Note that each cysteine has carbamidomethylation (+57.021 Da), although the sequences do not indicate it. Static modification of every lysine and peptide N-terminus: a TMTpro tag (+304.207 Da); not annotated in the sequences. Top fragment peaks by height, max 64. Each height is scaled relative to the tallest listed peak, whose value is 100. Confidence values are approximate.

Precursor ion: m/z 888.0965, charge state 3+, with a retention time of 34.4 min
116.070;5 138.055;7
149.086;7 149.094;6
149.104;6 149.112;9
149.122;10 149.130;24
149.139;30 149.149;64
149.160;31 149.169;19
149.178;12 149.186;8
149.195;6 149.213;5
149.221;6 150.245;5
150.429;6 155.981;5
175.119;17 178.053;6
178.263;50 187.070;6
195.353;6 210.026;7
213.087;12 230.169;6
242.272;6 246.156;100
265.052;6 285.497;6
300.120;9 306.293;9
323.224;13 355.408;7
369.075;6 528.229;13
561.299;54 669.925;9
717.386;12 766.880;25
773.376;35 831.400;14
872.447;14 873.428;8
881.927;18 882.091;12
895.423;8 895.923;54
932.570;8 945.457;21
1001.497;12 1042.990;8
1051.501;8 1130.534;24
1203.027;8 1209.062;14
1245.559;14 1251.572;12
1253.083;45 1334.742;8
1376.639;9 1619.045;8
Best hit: SGERPVTAGEEDEEVPDSIDAR 90%
Mass error: -0.5 ppm
Matched intensity: 47%
Bond coverage: 9 of 21
Order not shown by the fragments: S1-E3, R4-E11, P16-D17, S18-D20
Fragment ions:
175.119: y1
246.156: y2
561.299: y5
773.376: y7
872.447: y8
1001.497: y9
1130.534: y10
1245.559: y11
1042.990: y19²⁺
766.880: b12²⁺
831.400: b13²⁺
895.923: b14²⁺
945.457: b15²⁺
1051.501: b17²⁺
1209.062: b20²⁺
717.386: b4-NH3
882.091: p-H2O³⁺
187.070: int. GE
213.087: int. PD
300.120: int. PDS
528.229: int. PDSID

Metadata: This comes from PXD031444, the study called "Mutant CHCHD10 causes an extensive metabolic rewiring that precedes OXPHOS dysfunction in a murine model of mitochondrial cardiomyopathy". Sample from Mus musculus. Experimental condition: material: heart. Digestion: trypsin. Which instrument and fragmentation? Orbitrap Fusion Lumos and HCD.